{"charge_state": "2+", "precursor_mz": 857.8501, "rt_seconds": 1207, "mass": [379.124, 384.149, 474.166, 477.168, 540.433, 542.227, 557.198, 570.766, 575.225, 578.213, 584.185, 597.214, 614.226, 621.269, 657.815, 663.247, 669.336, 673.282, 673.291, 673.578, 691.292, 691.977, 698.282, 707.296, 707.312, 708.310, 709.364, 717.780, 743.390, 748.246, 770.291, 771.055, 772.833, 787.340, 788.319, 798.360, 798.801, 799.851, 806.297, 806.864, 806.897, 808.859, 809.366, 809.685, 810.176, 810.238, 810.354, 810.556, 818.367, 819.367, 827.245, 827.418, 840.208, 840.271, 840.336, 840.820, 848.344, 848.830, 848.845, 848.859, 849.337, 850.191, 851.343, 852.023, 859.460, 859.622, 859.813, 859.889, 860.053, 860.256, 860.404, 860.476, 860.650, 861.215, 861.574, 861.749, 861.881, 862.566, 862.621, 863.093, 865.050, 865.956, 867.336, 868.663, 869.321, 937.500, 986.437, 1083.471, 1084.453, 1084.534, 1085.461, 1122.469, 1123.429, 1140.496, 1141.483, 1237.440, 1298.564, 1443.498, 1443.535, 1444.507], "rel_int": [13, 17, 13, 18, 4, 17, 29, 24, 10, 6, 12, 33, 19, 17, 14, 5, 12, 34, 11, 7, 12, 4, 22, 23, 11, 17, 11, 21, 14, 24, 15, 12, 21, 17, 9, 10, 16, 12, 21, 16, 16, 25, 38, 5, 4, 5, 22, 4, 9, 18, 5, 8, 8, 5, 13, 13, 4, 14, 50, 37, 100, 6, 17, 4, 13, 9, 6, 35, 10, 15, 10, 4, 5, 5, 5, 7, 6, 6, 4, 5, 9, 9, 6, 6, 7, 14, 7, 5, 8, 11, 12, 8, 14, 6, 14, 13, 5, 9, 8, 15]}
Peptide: [+42.0106]-MENGTGPY[+79.9663]GEERPR
Confidence in the match: 85%
Mods: acetylation on the N-terminus and phosphorylation on Y8; Mass error: +2.2 ppm; Cleavages seen: 6 of 13; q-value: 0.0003; Taxon: Homo sapiens; Precursor neutral mass: 1713.686 Da
Identified fragments:
mz,ion
474.166,b4
542.227,y8²⁺
557.198,b5-H2O
575.225,b5
614.226,b6-H2O
621.269,y10²⁺
669.336,y5-NH3
698.282,y12-NH3²⁺
743.390,y6
808.859,precursor-H3PO4²⁺
809.366,precursor-H3PO4²⁺ M+1
848.845,precursor-H2O²⁺
849.337,precursor-NH3²⁺
1083.471,y8
1122.469,y9-H2O
1140.496,y9
1298.564,y11
1443.535,b12

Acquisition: Material from Homo sapiens was analysed. Sample conditions: strain: HEK293T; material: cell lysate; extract: TiO2 phosphopeptide enrichment. Digestion was done with trypsin.